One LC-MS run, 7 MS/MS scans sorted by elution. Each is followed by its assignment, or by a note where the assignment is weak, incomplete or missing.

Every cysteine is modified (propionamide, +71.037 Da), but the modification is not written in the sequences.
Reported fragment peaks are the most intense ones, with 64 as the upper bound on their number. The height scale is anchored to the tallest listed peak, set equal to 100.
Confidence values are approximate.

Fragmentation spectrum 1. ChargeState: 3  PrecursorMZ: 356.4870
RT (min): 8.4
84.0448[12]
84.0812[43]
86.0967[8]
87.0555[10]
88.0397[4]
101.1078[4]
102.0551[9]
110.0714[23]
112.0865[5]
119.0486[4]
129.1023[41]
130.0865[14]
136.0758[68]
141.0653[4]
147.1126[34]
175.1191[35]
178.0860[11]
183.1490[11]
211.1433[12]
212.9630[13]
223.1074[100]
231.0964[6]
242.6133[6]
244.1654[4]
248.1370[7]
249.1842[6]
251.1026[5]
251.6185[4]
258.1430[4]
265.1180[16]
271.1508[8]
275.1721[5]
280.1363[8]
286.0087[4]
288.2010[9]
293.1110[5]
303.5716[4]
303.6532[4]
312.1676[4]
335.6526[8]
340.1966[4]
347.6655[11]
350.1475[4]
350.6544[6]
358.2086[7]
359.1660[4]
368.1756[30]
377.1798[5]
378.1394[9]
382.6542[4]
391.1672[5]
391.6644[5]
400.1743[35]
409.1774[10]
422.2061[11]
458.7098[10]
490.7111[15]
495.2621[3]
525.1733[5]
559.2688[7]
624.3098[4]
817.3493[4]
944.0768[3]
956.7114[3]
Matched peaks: {"Imm-E-H2O": 84.0448, "Imm-K-NH3": 84.0812, "Imm-K": 101.1078, "Imm-E": 102.0551, "Imm-H": 110.0714, "y1-H2O": 129.1023, "y1-NH3": 130.0865, "Imm-Y": 136.0758, "y1": 147.1126, "a2": 223.1074, "y4-CH4SO(2+)": 248.1370, "b2": 251.1026, "y2-NH3": 258.1430, "internal YE-CO": 265.1180, "y2": 275.1721, "y4(2+)": 280.1363, "internal YE": 293.1110, "y5-H2O(2+)": 335.6526, "y3-CH4SO": 358.2086, "y6-CH4SO(2+)": 377.1798, "y6-H2O(2+)": 400.1743, "y6(2+)": 409.1774, "y3": 422.2061, "y7-CH4SO(2+)": 458.7098, "y7(2+)": 490.7111, "y4": 559.2688, "y5-CH4SO": 624.3098, "y6": 817.3493}
Match: SYEEHM[+15.9949]QK [very high, 99%]

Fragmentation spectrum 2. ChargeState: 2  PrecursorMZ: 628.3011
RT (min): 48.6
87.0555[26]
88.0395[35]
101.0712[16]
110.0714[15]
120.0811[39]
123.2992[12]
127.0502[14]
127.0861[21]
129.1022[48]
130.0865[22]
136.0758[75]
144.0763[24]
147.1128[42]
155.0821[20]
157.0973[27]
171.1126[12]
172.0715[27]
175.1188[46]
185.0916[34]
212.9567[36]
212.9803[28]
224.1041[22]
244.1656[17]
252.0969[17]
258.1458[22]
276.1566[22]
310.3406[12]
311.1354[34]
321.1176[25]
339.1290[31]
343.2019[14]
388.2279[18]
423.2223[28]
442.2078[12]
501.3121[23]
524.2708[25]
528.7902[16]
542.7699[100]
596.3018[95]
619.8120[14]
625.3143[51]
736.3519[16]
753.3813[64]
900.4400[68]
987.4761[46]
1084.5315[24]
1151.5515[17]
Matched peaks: {"a1": 87.0555, "Imm-Q": 101.0712, "Imm-F": 120.0811, "internal GP-CO": 127.0861, "y1-H2O": 129.1022, "y1-NH3": 130.0865, "a2": 144.0763, "y1": 147.1128, "internal GP": 155.0821, "internal PS-CO": 157.0973, "b2": 172.0715, "internal PS": 185.0916, "b3-NH3": 252.0969, "y2-H2O": 258.1458, "y2": 276.1566, "b4-NH3": 339.1290, "y3": 423.2223, "y7-NH3(2+)": 442.2078, "y4": 524.2708, "y9(2+)": 542.7699, "y5": 625.3143, "y6-NH3": 736.3519, "y6": 753.3813, "y7": 900.4400, "y8": 987.4761, "y9": 1084.5315}
Match: NGPSFQTTFEK [very high, 99%]

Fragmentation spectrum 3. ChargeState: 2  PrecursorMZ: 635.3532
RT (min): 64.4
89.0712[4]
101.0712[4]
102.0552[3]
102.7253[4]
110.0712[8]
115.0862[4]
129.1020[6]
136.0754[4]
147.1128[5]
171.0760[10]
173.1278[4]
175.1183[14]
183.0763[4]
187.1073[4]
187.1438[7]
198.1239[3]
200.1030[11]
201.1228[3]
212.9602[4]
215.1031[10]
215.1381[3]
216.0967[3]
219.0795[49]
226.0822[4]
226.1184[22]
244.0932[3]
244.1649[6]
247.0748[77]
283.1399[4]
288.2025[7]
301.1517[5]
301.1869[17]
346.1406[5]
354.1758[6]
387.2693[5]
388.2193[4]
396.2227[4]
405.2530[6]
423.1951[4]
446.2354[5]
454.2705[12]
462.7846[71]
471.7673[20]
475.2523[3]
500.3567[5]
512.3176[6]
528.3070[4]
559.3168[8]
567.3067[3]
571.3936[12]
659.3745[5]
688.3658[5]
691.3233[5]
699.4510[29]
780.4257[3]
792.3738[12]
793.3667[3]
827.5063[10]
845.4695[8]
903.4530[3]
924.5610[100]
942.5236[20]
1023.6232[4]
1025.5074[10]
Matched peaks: {"y1-H2O": 129.1020, "y1": 147.1128, "a2": 187.1073, "b2": 215.1031, "y2": 244.1649, "y9(2+)": 471.7673, "y10(2+)": 528.3070, "y6": 659.3745, "y8": 845.4695, "y9": 942.5236}
Match: VDLPSVNLSTPK [high, 90%]

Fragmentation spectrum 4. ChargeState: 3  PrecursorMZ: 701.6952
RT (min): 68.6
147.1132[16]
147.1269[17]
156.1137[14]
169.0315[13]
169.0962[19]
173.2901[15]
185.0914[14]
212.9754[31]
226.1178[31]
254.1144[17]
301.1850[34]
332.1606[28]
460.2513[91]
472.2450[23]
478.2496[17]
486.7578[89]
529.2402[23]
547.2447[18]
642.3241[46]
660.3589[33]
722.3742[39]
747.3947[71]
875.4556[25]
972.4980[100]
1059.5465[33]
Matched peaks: {"internal PA": 169.0962, "internal PS": 185.0914, "internal PQ": 226.1178, "internal PAY": 332.1606, "y4": 460.2513, "y9-NH3(2+)": 478.2496, "y9(2+)": 486.7578, "b6-H2O": 529.2402, "b6": 547.2447, "b7-H2O": 642.3241, "y6": 660.3589, "y14(2+)": 722.3742, "y7": 747.3947, "y8": 875.4556, "y9": 972.4980, "y10": 1059.5465}
Match: GGTPAYLPSSLSPQSSLPTSR [high, 90%]

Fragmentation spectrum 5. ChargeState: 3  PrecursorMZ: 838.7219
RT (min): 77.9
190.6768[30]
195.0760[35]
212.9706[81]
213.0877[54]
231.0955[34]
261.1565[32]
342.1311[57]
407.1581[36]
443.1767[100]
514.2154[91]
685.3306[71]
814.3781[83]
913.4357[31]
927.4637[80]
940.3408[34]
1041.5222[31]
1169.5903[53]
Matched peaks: {"b2-H2O": 213.0877, "b2": 231.0955, "y2": 261.1565, "b3-H2O": 342.1311, "internal EYN": 407.1581, "b4-H2O": 443.1767, "b5-H2O": 514.2154, "y5": 685.3306, "y6": 814.3781, "y7": 927.4637, "y9": 1169.5903}
Match: [+42.0106]-STETASGPTEDQVEILEYNFNK [high, 90%]

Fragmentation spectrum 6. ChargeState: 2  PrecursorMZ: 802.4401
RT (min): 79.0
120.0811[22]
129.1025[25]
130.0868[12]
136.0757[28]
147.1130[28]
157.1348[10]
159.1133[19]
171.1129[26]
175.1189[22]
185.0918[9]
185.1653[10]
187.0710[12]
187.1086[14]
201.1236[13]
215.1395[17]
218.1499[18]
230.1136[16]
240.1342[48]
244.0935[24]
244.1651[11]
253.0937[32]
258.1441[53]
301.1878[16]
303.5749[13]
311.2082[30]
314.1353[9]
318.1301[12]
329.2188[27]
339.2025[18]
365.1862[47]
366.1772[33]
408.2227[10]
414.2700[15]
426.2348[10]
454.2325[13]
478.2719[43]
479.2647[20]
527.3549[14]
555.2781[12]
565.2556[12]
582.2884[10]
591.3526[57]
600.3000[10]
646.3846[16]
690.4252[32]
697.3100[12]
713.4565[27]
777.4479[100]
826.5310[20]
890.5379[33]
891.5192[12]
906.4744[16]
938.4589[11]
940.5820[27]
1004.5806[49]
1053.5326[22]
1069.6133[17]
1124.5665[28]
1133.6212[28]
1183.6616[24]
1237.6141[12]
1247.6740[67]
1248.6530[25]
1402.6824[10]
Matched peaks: {"y1-H2O": 129.1025, "y1-NH3": 130.0868, "y1": 147.1130, "internal SV-CO": 159.1133, "b2": 171.1129, "internal SV": 187.1086, "y2-NH3": 201.1236, "y2": 218.1499, "b3-H2O": 240.1342, "internal NE": 244.0935, "b3": 258.1441, "y3-CH4SO": 301.1878, "b4-H2O": 339.2025, "y3": 365.1862, "y4-CH4SO": 414.2700, "b5-NH3": 454.2325, "y4": 478.2719, "y5-CH4SO": 527.3549, "b6-H2O": 582.2884, "y5": 591.3526, "b6": 600.3000, "y6": 690.4252, "b7-NH3": 697.3100, "y7-CH4SO": 713.4565, "y7": 777.4479, "y8": 890.5379, "y9-CH4SO": 940.5820, "y9": 1004.5806, "y10": 1133.6212, "y11-CH4SO": 1183.6616, "y11": 1247.6740}
Match: LGSVNENLSVLLM[+15.9949]AK [very high, 99%]

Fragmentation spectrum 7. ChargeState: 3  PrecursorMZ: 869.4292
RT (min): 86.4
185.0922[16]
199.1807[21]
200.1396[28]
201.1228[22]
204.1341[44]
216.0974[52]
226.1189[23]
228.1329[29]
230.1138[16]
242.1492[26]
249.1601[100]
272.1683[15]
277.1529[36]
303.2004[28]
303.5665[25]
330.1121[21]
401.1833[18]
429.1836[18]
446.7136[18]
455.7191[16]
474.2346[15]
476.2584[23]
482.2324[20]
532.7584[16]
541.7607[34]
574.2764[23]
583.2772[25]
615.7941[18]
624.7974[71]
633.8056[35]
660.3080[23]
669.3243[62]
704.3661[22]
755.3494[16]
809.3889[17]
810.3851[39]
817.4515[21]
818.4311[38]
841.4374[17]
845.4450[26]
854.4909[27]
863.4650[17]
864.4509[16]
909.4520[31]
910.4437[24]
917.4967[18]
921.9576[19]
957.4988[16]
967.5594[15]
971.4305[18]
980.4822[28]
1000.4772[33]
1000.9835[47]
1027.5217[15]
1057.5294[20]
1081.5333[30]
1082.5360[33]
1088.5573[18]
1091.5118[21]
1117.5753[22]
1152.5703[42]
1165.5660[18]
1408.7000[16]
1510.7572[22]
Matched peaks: {"internal AVA": 242.1492, "b3-NH3": 330.1121, "b4-NH3": 429.1836, "y8-NH3(2+)": 446.7136, "y9-NH3(2+)": 482.2324, "y10-NH3(2+)": 532.7584, "b7": 809.3889, "y7": 810.3851, "y8": 909.4520, "b8": 910.4437, "y9": 980.4822, "y10": 1081.5333, "b10": 1082.5360, "y11": 1152.5703, "b11-H2O": 1165.5660}
Match: QM[+15.9949]AVSYITATTTAVATAVGMNM[+15.9949]LTK [low, 60%] / QM[+15.9949]AVSYITATTTAVATAVGM[+15.9949]NMLTK [very low, 30%]
Likely interfering peptide: NLTQYNWLLDGFPR (2+), giving b2 228.1329, y4 476.2584, y7 817.4515, y9 1117.5753, y11 1408.7000

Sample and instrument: The sample is from Bos taurus. Recorded for this sample: strain: German Holstein; material: kidney cortex and medulla; medium: total mixed ration, 15% crude protein. The digesting enzyme was trypsin. The data come from Q Exactive HF.